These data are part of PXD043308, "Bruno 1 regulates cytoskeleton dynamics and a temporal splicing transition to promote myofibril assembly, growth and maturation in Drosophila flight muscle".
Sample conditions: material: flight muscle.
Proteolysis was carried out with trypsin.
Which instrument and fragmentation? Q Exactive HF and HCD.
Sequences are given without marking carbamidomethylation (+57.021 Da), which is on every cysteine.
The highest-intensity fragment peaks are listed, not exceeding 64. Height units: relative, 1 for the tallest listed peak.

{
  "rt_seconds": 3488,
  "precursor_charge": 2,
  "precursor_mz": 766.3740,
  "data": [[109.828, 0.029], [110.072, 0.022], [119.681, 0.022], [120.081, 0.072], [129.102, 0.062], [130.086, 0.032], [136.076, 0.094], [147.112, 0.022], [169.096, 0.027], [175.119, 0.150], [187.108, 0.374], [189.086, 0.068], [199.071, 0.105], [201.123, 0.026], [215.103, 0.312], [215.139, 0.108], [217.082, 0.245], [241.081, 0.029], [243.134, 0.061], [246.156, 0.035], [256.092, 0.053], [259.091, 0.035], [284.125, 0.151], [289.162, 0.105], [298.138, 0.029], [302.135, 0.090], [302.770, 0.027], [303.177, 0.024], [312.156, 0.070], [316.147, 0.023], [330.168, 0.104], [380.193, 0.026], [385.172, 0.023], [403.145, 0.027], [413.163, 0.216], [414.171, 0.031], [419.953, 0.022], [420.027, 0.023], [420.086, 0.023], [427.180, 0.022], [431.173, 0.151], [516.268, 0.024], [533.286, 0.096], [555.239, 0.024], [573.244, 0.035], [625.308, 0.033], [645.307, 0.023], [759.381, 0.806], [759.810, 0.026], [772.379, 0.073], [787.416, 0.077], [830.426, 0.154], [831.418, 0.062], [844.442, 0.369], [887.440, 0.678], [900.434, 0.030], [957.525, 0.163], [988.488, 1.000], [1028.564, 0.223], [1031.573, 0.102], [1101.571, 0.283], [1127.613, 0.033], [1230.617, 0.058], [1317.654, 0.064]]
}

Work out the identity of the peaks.
988.488 (y10); 759.381 (y7); 887.440 (y9); 187.108 (a2); 215.103 (b2); 1101.571 (y11); 217.082 (internal SE); 413.163 (b4-H2O); 830.426 (y8); 284.125 (b3-H2O); 431.173 (b4); 175.119 (y1); 215.139 (internal IT); 199.071 (internal SE-H2O); 289.162 (y3); 330.168 (internal SEI); 533.286 (y5); 302.135 (b3); 312.156 (internal SEI-H2O); 189.086 (internal SE-CO); 1317.654 (y13); 243.134 (internal EI); 1230.617 (y12); 298.138 (internal APE); 169.096 (internal AP); 380.193 (y7++); 316.147 (internal VSE); 645.307 (b6)

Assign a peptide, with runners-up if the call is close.
DVSEITGAPEMLGGR
Probability: 0.99
Looks chimeric with: GSEEVAIGGWQLQR/2 at m/z 765.39, with 303.177 (y2); 403.145 (b4); 787.416 (y6); 844.442 (y7); 957.525 (y8); 1028.564 (y9)